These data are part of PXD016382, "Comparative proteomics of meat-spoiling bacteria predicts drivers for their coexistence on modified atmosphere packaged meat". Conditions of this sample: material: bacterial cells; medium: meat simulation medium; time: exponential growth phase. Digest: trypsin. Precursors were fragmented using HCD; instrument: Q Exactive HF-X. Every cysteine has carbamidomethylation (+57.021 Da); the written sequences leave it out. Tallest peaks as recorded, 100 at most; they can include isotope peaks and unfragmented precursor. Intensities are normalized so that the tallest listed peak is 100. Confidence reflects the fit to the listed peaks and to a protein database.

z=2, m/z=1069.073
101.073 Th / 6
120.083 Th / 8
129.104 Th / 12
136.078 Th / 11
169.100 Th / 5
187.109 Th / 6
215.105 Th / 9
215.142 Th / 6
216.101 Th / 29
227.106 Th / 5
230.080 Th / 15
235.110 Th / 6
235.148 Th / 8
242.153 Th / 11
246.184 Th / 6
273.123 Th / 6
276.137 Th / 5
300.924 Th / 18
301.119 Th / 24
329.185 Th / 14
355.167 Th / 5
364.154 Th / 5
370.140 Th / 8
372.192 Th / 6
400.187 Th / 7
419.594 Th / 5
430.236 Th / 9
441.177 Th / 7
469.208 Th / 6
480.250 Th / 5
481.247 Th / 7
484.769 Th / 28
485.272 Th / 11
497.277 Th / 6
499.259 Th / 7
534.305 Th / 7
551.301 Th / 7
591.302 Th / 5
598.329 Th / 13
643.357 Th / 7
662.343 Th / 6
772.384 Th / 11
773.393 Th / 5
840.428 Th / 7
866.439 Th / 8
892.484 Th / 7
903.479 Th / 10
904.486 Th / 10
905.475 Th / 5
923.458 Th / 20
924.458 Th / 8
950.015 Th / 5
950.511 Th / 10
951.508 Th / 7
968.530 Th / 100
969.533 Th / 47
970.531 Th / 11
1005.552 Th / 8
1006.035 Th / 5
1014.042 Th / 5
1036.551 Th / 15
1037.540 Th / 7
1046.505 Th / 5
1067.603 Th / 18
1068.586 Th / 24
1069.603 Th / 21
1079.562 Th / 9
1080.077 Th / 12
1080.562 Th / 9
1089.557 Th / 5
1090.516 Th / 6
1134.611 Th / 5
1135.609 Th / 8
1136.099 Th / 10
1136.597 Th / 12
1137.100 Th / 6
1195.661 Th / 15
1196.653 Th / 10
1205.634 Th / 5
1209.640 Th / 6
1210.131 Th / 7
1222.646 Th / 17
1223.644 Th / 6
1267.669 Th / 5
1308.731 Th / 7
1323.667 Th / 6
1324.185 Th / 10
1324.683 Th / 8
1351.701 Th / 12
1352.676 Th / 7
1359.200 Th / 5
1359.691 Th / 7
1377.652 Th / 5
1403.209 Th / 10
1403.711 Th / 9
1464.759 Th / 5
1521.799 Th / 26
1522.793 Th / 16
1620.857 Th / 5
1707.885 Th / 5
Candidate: SQLTSVGLESVLGGFADETKV (0.99)
Modifications: none
Molecular formula: C93H153N23O34
Share of listed intensity explained: 25%
Cleavages seen: 15 of 20
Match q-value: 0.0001
Source protein: Phage gp6-like head-tail connector protein (CNY62_02460, A0A1D2KDW8)
Location: 75-95
Taxon: Brochothrix thermosphacta
Marked peaks: 216.101 (b_2), 1521.799 (y_15), 923.458 (y_9), 1222.646 (y_12), 1522.793 (y_15 13C), 1036.551 (y_10), 329.185 (b_3), 598.329 (b_6-H2O), 1351.701 (y_13), 430.236 (b_4), 120.083 (immonium F), 866.439 (y_8), 924.458 (y_9 13C), 1135.609 (y_11), 499.259 (b_5-H2O), 246.184 (y_2), 1223.644 (y_12 13C), 101.073 (immonium Q), 662.343 (y_6), 276.137 (GFA internal), 1464.759 (y_14), 591.302 (y_5), 1620.857 (y_16), 1707.885 (y_17), 1205.634 (y_12-NH3)